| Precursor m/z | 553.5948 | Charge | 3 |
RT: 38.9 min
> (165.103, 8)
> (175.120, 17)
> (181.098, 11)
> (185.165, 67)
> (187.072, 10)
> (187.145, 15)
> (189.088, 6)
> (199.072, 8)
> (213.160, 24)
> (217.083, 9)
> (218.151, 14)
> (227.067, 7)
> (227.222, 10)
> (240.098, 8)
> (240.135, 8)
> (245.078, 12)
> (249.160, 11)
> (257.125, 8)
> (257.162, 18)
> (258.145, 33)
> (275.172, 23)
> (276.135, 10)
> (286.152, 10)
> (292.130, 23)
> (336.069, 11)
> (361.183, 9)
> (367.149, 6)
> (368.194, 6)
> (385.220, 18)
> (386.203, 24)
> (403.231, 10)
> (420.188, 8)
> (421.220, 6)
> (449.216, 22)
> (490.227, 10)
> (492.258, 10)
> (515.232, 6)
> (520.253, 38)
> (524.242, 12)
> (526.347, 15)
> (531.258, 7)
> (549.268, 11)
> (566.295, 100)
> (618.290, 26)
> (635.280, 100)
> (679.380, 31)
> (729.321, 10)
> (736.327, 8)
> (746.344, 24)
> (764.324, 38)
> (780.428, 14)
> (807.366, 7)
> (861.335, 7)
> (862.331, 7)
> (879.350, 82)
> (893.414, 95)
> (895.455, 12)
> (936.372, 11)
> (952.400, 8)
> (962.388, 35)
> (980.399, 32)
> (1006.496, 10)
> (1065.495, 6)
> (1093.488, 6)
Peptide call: REYADEDTIYQQK
ID confidence: very high, 99%
PTMs: none; Calculated mass: 1657.7584 Da; Error: +2.5 ppm; Matched intensity: 64%; Bonds covered: 10 of 12; Taxon: Danio rerio
Annotated peaks:
187.072 → int AD
189.088 → int DT-CO
199.072 → int DT-H2O
217.083 → int DT
227.067 → int DE-H2O
245.078 → int DE
257.125 → int QQ
257.162 → y2-H2O+
258.145 → y2-NH3+
275.172 → y2+
286.152 → b2+
292.130 → int YQ
385.220 → y3-H2O+
386.203 → y3-NH3+
403.231 → y3+
420.188 → int YQQ
421.220 → a3+
449.216 → b3+
492.258 → a4+
520.253 → b4+
549.268 → y4-NH3+
566.295 → y4+
635.280 → b5+
679.380 → y5+
736.327 → a6+
764.324 → b6+
780.428 → y6+
861.335 → b7-H2O+
862.331 → b7-NH3+
879.350 → b7+
895.455 → y7+
952.400 → a8+
962.388 → b8-H2O+
980.399 → b8+
1006.496 → y8-H2O+
1065.495 → a9+
1093.488 → b9+

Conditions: organism=Danio rerio. The study asks how the germline-specific cap-binding protein eIF4E1b stores and represses maternal mRNAs in zebrafish. Interaction partners were identified by anti-GFP immunoprecipitation with mass spectrometry from oocytes and embryos expressing GFP-tagged eIF4E1b or eIF4E1c, with wild-type lysates as bead controls. TMT proteomics of embryo stages and proteomics of mutant gonads were also performed. The digesting enzyme was trypsin. The fragments were produced by HCD.